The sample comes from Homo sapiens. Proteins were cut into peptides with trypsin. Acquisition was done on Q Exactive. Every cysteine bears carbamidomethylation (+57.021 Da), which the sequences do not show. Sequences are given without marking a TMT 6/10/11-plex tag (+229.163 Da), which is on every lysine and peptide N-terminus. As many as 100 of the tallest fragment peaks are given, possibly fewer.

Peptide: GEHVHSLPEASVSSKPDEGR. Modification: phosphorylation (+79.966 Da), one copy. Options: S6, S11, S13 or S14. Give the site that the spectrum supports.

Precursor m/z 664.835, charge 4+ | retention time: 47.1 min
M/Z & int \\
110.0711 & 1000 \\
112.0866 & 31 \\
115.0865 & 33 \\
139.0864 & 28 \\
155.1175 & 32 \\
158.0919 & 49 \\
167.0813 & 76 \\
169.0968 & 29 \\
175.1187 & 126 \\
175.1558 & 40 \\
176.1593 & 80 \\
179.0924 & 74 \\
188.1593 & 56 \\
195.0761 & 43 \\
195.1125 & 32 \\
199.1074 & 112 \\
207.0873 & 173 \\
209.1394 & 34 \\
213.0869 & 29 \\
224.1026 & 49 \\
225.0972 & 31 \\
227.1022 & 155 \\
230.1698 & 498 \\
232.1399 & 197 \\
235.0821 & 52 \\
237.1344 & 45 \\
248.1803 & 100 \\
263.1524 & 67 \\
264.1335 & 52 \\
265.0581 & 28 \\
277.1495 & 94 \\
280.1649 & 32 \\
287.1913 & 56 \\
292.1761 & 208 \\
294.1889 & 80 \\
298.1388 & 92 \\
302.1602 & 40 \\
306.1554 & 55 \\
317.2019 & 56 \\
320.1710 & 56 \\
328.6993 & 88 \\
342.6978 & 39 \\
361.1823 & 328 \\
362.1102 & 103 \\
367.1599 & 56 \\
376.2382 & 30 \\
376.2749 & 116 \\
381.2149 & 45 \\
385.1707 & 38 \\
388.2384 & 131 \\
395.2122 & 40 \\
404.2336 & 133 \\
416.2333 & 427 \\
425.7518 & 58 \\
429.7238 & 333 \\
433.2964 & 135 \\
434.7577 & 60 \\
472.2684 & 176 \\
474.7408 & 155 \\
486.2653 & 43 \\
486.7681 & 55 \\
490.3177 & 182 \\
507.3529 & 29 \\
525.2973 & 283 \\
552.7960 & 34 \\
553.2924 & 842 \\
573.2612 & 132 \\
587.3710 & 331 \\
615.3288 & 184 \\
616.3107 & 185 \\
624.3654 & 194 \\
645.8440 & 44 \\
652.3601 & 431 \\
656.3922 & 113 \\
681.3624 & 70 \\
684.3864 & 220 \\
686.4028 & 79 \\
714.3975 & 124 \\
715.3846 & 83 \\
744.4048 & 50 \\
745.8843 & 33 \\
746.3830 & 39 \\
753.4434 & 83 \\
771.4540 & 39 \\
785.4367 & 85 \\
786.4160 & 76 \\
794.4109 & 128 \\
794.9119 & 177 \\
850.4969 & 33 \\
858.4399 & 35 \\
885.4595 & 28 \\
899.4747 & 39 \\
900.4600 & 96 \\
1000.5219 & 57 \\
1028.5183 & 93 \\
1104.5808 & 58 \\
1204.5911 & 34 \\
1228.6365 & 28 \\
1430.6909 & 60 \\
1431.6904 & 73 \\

The ion evidence from y(10)^2 at 645.8440, y(11)^2 at 681.3624 and y(13)^2 at 794.4109 matches a modified S6 and not a modification on S11. Putting the modification on S6 matches y(11)^2 at 681.3624, y(13)^2 at 794.4109 and y(8) at 1104.5808; putting it on S13 does not. The evidence from y(11)^2 at 681.3624, y(13)^2 at 794.4109 and y(8) at 1104.5808 fits S6 and not S14. S6 carries the modification: GEHVHS(ph)LPEASVSSKPDEGR.

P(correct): 0.99
Fragment annotation: imm(H) = 110.0711, imm(R-NH3) = 112.0866, y(1)-NH3 = 158.0919, y(1) = 175.1187, int PE-CO = 199.1074, int HV-CO = 209.1394, int PD = 213.0869, int PE = 227.1022, whole tag = 230.1698, y(2) = 232.1399, int HV = 237.1344, b(3)^2 = 277.1495, b(1) = 287.1913, int PEA = 298.1388, y(3) = 361.1823, int PEAS = 385.1707, a(2) = 388.2384, b(5)^2 = 395.2122, b(2) = 416.2333, b(6)-H3PO4^2 = 429.7238, b(7)-H3PO4^2 = 486.2653, a(3) = 525.2973, y(8)^2 = 552.7960, b(3) = 553.2924, y(5) = 573.2612, a(4) = 624.3654, y(10)^2 = 645.8440, b(4) = 652.3601, y(11)^2 = 681.3624, y(12)^2 = 745.8843, y(12)^2 isotope = 746.3830, y(13)^2 = 794.4109, y(13)^2 isotope = 794.9119, b(6)-H3PO4 = 858.4399, y(15)-H3PO4^2 = 885.4595, y(7)-NH3 = 1000.5219, y(8) = 1104.5808